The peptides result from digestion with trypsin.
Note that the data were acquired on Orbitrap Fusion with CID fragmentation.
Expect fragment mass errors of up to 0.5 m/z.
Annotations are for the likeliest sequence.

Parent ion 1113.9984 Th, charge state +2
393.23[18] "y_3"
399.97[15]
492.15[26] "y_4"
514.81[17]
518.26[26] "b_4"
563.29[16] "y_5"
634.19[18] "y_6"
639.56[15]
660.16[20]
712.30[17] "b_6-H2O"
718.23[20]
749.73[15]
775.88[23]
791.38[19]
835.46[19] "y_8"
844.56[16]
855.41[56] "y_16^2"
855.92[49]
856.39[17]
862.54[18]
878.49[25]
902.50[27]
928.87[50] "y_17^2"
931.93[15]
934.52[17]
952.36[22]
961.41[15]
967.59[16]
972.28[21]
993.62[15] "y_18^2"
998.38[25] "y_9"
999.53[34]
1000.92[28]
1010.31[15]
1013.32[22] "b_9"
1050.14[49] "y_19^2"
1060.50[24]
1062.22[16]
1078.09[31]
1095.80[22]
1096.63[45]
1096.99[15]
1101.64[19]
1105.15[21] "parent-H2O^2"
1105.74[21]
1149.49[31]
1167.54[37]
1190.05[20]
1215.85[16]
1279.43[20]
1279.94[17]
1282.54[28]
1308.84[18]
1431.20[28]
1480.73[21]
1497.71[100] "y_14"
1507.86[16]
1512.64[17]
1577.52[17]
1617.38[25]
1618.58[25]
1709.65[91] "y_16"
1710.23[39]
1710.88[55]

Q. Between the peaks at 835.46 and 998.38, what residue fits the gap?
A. That is a gap of 162.92, so it matches tyrosine (Y) (residue mass 163.06).

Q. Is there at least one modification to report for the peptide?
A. Yes, record oxidation on M18.

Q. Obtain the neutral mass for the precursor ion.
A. First m/z − 1.00728, then × 2: 2225.982 Da.

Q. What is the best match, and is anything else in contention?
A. QLEFPDPADTDYNSAAVM(+15.99)AR
P(correct): 99%

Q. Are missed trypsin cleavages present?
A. It has none.

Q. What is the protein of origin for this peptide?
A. Transketolase-like pyrimidine-binding domain-containing protein (AB1Y20_007829, A0AB34ISY3), residues 412 to 431.